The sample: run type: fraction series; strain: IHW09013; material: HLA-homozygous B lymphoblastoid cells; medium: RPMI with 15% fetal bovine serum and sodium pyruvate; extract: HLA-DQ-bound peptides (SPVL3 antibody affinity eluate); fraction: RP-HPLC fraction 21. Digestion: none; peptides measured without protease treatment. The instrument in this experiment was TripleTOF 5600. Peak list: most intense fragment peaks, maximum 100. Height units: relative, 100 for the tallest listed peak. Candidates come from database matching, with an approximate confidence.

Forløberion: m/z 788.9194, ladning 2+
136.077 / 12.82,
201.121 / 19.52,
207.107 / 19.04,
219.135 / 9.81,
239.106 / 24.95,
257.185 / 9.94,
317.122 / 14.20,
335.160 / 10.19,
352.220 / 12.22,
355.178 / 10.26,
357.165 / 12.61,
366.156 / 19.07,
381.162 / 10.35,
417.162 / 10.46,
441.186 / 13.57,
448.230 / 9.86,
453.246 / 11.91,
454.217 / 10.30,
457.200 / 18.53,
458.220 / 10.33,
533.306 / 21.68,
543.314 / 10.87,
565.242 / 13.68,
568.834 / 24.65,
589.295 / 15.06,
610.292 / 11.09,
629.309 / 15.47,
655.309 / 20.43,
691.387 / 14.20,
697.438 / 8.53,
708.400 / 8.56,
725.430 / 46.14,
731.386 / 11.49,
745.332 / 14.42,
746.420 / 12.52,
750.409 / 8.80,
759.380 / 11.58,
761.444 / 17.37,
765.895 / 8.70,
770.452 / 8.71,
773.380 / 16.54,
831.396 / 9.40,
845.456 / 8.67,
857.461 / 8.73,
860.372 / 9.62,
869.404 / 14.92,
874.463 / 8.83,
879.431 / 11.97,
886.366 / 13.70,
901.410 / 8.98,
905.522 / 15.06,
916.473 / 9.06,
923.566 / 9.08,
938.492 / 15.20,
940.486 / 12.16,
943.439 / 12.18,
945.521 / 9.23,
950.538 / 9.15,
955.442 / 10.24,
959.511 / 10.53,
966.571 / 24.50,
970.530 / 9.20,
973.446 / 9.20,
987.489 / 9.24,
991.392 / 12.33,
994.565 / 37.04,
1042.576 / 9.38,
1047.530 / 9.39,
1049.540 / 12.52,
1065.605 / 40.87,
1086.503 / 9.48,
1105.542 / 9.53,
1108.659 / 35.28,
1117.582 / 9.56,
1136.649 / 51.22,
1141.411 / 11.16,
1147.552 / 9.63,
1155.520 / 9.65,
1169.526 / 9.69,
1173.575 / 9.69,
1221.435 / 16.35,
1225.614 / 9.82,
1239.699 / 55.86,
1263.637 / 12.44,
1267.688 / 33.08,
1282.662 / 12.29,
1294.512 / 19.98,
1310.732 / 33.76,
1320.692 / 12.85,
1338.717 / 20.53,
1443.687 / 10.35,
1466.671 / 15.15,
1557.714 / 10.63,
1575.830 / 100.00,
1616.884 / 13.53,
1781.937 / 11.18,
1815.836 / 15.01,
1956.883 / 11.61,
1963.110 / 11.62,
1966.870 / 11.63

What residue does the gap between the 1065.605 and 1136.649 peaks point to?
They sit 71.044 apart, and that matches alanine (A) (residue mass 71.037).

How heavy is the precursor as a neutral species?
1575.824 Da, where the mass equals 2 times (m/z − 1.00728).

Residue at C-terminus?
Glycine (G)

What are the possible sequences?
LRVINEPTAAAMAYG [99%]

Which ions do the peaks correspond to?
136.077 → Y immonium
239.106 → y2
366.156 → int(MAY)
441.186 → y4
533.306 → b10^2
568.834 → b11^2
697.438 → a6
708.400 → b6-NH3
725.430 → b6
905.522 → b8-H2O
923.566 → b8
966.571 → a9
994.565 → b9
1065.605 → b10
1108.659 → a11
1136.649 → b11
1239.699 → a12
1267.688 → b12
1310.732 → a13
1320.692 → b13-H2O
1338.717 → b13

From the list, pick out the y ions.
y2 and y4.

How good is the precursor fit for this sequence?
Theoretical m/z = 788.9112, thus error = +10.4 ppm.